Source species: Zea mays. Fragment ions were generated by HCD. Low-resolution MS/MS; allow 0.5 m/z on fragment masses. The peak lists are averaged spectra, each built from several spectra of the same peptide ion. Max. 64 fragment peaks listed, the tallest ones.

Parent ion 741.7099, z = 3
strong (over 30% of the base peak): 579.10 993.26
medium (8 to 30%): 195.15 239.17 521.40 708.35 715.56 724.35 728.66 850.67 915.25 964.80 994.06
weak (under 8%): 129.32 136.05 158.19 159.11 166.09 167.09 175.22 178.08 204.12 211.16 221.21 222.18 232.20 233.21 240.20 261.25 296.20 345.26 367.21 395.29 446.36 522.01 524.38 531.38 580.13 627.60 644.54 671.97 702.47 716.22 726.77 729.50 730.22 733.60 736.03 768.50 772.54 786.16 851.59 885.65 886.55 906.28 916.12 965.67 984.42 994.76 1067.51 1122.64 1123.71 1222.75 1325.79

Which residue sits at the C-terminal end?
R, that is, arginine.

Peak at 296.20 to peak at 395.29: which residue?
That is a gap of 99.09, so it matches valine (V) (residue mass 99.07).

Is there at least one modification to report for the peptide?
Nope.

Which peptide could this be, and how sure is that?
THGVEEDIADDRLQLWIGR
Match confidence: near certain
Lower-ranked matches: nothing close

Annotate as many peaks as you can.
175.22 = y1; 232.20 = y2; 531.38 = y4; 644.54 = y5; 772.54 = y6; 885.65 = y7; 521.40 = y8^2; 579.10 = y9^2; 728.66 = y12^2; 786.16 = y13^2; 850.67 = y14^2; 915.25 = y15^2; 964.80 = y16^2; 993.26 = y17^2; 708.35 = y18^3; 239.17 = b2; 296.20 = b3; 395.29 = b4; 524.38 = b5; 768.50 = b7; 1067.51 = b10; 1325.79 = y11-NH3; 211.16 = a2; 736.03 = precursor-H2O^3; 159.11 = immonium W

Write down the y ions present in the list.
y1, y2, y4, y5, y6, y7, y8, y9, y12, y13, y14, y15, y16, y17 and y18.

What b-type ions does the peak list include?
b2, b3, b4, b5, b7 and b10.